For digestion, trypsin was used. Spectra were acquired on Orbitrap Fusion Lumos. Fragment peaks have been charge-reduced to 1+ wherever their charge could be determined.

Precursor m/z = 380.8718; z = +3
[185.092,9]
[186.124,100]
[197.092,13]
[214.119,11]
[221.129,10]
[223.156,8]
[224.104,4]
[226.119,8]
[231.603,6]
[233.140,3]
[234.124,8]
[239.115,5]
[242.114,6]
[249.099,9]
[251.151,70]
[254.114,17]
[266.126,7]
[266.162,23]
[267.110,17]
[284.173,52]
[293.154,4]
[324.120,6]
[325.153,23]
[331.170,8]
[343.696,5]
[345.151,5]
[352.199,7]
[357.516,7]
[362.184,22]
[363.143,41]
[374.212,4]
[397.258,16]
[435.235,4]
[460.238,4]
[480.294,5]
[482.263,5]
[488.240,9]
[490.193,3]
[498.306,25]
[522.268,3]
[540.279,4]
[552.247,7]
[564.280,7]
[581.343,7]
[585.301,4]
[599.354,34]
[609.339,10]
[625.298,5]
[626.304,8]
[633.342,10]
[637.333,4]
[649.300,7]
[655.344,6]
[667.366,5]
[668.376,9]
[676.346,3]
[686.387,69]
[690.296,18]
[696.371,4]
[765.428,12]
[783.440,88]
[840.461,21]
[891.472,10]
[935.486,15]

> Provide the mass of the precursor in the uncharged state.
The neutral mass is 1139.594 Da, from (m/z − 1.00728) × 3.

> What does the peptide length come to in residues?
Peptide length = 11 residues.

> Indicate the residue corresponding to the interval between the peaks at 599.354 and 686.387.
Gap: 87.033 | Match: serine (S) | Residue mass: 87.032

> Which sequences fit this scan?
- NVSGPSTTLHK (very high)

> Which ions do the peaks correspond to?
284.173 y(2), 397.258 y(3), 498.306 y(4), 599.354 y(5), 686.387 y(6), 343.696 y(6)^2, 783.440 y(7), 840.461 y(8), 214.119 b(2), 266.162 y(2)-H2O, 480.294 y(4)-H2O, 581.343 y(5)-H2O, 668.376 y(6)-H2O, 765.428 y(7)-H2O, 197.092 b(2)-NH3, 625.298 b(7)-H2O, 186.124 a(2), 185.092 internal PS, 223.156 internal LH-CO, 224.104 internal SGP-H2O, 242.114 internal SGP, 251.151 internal LH, 352.199 internal TLH, 637.333 internal PSTTLH